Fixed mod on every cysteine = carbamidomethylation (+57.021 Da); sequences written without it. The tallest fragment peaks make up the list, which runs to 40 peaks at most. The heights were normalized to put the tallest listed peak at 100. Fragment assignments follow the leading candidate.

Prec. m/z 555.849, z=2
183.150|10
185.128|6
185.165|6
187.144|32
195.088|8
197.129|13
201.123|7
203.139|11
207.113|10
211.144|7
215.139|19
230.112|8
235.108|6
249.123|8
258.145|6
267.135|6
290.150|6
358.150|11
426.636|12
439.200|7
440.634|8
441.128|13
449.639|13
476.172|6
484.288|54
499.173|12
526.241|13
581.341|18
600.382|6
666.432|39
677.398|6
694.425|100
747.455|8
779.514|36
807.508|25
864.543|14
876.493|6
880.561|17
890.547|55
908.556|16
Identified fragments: y2 at 203.139, b4 at 484.288, b5 at 581.341, b6 at 694.425, b7 at 807.508, b8 at 908.556, y2-18 at 185.128, b6-17 at 677.398, b8-18 at 890.547, a6 at 666.432, a7 at 779.514, a8 at 880.561, int(PL-28) at 183.150, int(IT-28) at 187.144, int(IT-18) at 197.129, int(PL) at 211.144, int(IT) at 215.139
Proposed peptide: RVVEPLITLA
Reliability: firm, 99%
Mods: none | Explained intensity: 70% | Bond coverage: 5 of 9 | Peptide ends: one end was not made by the enzyme

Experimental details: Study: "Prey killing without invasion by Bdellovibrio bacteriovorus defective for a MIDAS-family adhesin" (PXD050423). Cleaved with trypsin. Which instrument and fragmentation? Q Exactive and HCD.